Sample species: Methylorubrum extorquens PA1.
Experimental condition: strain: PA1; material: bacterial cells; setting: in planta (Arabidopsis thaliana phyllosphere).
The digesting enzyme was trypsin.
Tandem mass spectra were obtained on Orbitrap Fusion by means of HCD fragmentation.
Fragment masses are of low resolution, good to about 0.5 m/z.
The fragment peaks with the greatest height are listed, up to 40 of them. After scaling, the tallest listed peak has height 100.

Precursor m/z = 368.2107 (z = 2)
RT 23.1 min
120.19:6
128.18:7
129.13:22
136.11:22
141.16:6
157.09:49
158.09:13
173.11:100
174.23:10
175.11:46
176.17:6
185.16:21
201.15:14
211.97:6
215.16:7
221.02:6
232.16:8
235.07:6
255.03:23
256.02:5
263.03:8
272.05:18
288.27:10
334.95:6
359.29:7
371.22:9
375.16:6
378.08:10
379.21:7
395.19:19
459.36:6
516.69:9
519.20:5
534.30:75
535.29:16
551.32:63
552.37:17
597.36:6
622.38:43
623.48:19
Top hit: IAGVYGR
Chance of being right: 0.98
Mods: none
Theoretical neutral mass: 734.4075 Da
Intensity explained: 56%
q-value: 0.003
Assignments:
- 136.11: Y immonium
- 157.09: a(2) or y(1)-H2O
- 175.11: y(1)
- 185.16: b(2)
- 215.16: y(2)-NH3
- 232.16: y(2)
- 359.29: precursor-H2O²⁺
- 395.19: y(3)
- 534.30: y(5)-NH3
- 535.29: y(5)-NH3 iso1
- 551.32: y(5)
- 552.37: y(5) iso1
- 622.38: y(6)
- 623.48: y(6) iso1